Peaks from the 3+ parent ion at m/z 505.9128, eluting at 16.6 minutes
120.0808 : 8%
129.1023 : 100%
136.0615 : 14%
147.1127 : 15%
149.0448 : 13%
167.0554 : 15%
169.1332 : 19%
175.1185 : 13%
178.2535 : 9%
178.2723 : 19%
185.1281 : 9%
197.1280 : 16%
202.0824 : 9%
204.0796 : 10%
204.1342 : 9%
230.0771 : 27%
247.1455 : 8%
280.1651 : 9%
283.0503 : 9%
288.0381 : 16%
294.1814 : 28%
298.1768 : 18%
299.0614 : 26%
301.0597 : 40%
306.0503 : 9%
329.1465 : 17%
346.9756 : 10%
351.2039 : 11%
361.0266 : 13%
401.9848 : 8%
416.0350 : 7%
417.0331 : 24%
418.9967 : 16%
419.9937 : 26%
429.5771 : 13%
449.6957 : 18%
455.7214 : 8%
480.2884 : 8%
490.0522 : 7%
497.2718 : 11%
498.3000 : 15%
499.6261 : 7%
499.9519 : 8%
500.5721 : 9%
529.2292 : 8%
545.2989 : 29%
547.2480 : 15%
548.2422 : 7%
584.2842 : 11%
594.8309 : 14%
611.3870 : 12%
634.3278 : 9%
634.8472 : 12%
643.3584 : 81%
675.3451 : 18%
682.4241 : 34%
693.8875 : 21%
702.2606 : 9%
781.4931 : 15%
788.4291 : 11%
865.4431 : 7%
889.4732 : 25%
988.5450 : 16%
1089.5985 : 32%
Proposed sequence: C[Carbamidomethyl]AQYKKDGVDFGK
P(correct): 0.90
Lower-ranked matches: -
PTMs: carbamidomethylation on C1
Molecular formula: C66H102N18O21S
Monoisotopic mass: 1514.7188 Da
Error: -1.4 ppm
Bonds covered: 5 of 12
Protein match: Fructose-bisphosphate aldolase B (Aldob, Q91Y97)
Residues: 135-147
Organism: Mus musculus
Precursor neutral mass: 1514.717 Da
Order not fixed by the main ion series: C1-Y4, K6-D10
Annotation:
120.0808 : 8% (F immonium)
129.1023 : 100% (y1-H2O)
136.0615 : 14% (?)
147.1127 : 15% (y1)
149.0448 : 13% (?)
167.0554 : 15% (?)
169.1332 : 19% (?)
175.1185 : 13% (?)
178.2535 : 9% (?)
178.2723 : 19% (?)
185.1281 : 9% (?)
197.1280 : 16% (?)
202.0824 : 9% (?)
204.0796 : 10% (a2)
204.1342 : 9% (y2)
230.0771 : 27% (?)
247.1455 : 8% (?)
280.1651 : 9% (?)
283.0503 : 9% (?)
288.0381 : 16% (?)
294.1814 : 28% (?)
298.1768 : 18% (?)
299.0614 : 26% (?)
301.0597 : 40% (?)
306.0503 : 9% (?)
329.1465 : 17% (?)
346.9756 : 10% (?)
351.2039 : 11% (y3)
361.0266 : 13% (?)
401.9848 : 8% (?)
416.0350 : 7% (?)
417.0331 : 24% (?)
418.9967 : 16% (?)
419.9937 : 26% (?)
429.5771 : 13% (?)
449.6957 : 18% (?)
455.7214 : 8% (?)
480.2884 : 8% (?)
490.0522 : 7% (?)
497.2718 : 11% (y9^2)
498.3000 : 15% (?)
499.6261 : 7% (?)
499.9519 : 8% (?)
500.5721 : 9% (?)
529.2292 : 8% (?)
545.2989 : 29% (?)
547.2480 : 15% (?)
548.2422 : 7% (?)
584.2842 : 11% (?)
594.8309 : 14% (?)
611.3870 : 12% (?)
634.3278 : 9% (?)
634.8472 : 12% (?)
643.3584 : 81% (?)
675.3451 : 18% (?)
682.4241 : 34% (?)
693.8875 : 21% (?)
702.2606 : 9% (?)
781.4931 : 15% (?)
788.4291 : 11% (?)
865.4431 : 7% (y8)
889.4732 : 25% (?)
988.5450 : 16% (?)
1089.5985 : 32% (?)
Probable second peptide in the scan: KTPVTVTLKENER/3 at m/z 505.62, with y1 175.1185, y4 547.2480, y5 675.3451, y6 788.4291, y7 889.4732, y8 988.5450

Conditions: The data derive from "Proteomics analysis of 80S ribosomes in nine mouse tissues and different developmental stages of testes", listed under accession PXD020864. organism=Mus musculus. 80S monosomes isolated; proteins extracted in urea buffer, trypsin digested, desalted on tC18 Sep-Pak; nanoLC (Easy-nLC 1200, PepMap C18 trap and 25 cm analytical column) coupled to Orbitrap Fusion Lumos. Sample conditions: material: liver; time: adult; extract: 80S ribosome (monosome) proteins. Proteins were proteolysed with trypsin. Spectra were recorded on Orbitrap Fusion Lumos using HCD fragmentation.